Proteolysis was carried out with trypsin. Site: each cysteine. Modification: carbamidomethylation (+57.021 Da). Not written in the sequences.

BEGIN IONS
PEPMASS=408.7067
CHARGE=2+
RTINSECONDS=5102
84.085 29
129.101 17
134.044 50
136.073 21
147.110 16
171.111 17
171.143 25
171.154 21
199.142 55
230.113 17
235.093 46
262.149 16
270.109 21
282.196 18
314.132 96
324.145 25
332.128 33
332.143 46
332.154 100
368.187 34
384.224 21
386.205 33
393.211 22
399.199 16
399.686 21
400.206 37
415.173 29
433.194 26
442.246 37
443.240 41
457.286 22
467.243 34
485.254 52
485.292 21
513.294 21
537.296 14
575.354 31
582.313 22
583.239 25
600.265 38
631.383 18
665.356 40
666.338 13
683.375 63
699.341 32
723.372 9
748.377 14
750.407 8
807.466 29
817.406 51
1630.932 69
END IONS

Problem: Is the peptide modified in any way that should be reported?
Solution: No, there is none to report.

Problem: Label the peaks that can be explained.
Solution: 134.044 = y1, 235.093 = y2, 332.143 = y3, 433.194 = y4, 199.142 = b2, 384.224 = b4, 582.313 = b6, 683.375 = b7, 314.132 = y3-H2O, 415.173 = y4-H2O, 600.265 = y6-H2O, 699.341 = y7-H2O, 665.356 = b7-H2O, 666.338 = b7-NH3, 171.154 = a2, 400.206 = p-NH3^2, 230.113 = internal QT, 386.205 = internal VGQT

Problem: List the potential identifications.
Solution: VVGQTPTD
Reliability: 99%
Other possibilities: none in contention

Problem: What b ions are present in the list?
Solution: b2, b4, b6 and b7.